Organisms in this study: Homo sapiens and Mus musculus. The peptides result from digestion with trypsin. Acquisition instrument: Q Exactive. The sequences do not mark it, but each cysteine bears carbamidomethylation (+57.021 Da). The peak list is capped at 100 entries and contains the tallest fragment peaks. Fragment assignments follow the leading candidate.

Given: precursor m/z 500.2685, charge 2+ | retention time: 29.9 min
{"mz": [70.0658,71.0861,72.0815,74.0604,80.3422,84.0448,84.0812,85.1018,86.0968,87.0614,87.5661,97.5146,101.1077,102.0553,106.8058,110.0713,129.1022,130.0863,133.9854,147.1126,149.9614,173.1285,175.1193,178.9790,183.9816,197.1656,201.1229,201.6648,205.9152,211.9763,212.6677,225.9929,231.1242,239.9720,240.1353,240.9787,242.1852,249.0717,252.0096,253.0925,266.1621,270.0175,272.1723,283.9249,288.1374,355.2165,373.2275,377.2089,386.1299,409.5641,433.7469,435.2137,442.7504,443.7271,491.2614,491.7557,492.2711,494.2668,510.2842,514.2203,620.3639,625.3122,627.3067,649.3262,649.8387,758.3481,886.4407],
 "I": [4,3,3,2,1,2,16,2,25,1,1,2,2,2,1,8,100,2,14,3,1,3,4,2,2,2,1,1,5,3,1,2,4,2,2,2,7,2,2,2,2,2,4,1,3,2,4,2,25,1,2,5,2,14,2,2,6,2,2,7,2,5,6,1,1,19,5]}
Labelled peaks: [(249.0717, "y(2)"), (386.1299, "y(3)"), (514.2203, "y(4)"), (627.3067, "y(5)"), (758.3481, "y(6)"), (886.4407, "y(7)"), (443.7271, "y(7)++"), (242.1852, "b(2)"), (373.2275, "b(3)"), (433.7469, "b(7)++"), (435.2137, "y(7)-NH3++"), (355.2165, "b(3)-H2O"), (491.2614, "prec-H2O++"), (491.7557, "prec-NH3++"), (494.2668, "LKHD internal"), (510.2842, "MLKH internal"), (84.0812, "immonium K-NH3"), (86.0968, "immonium L/I"), (101.1077, "immonium K"), (110.0713, "immonium H")]
Proposed peptide: IKMLKHDD (very strong)
Chemical formula: C43H74N12O13S
Calculated mass: 998.5219 Da
Error: +0.5 ppm
Explained intensity: 42%
Backbone bonds with an ion: 7 of 7
Residues whose order the peaks leave open: none